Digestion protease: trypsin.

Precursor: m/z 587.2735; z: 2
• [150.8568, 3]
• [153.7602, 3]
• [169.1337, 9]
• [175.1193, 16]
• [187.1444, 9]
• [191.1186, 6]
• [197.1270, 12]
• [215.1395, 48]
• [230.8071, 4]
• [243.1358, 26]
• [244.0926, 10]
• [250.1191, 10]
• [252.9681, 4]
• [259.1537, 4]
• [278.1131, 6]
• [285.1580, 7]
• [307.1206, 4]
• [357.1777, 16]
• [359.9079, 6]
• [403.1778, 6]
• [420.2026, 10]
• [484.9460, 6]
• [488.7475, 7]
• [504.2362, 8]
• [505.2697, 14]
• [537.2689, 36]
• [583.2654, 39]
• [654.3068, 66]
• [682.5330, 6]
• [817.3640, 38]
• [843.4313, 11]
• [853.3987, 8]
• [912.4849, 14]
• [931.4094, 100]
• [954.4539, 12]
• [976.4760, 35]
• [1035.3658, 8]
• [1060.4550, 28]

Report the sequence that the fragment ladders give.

With m/z 587.2735 and charge 2+, the precursor has a neutral mass of 1172.532 Da.

Starting from water plus a proton (19.018), the y series reads from the C-terminus:
y1 175.1193: +156.1015 = R
y3 420.2026: +245.0833 = maybe M + N; order not shown
y4 583.2654: +163.0628 = Y
y5 654.3068: +71.0414 = A
y6 817.3640: +163.0572 = Y
y7 931.4094: +114.0454 = N
y8 1060.4550: +129.0456 = E
From the final y ion to the full peptide (MH+): 113.08 = L/I

b series | from N-terminus | start H+ (1.007):
b2 243.1358: +242.1285 = maybe E + L/I, or K + N; order not shown
b3 357.1777: +114.0419 = N

Partial sequence: LENYAY<gap 245.0833>R. I and L are not distinguished.

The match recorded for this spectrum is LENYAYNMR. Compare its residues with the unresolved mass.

245.0833 = NM (calculated 245.083)
Its calculated mass is 1172.528 Da, and the precursor gives 1172.532.

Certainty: 99%
Marked peaks:
175.1193	y1+
215.1395	a2+
243.1358	b2+
244.0926	internal-EN
250.1191	internal-NY-CO
278.1131	internal-NY
357.1777	b3+
403.1778	y3-NH3+
420.2026	y3+
583.2654	y4+
654.3068	y5+
817.3640	y6+
931.4094	y7+
1060.4550	y8+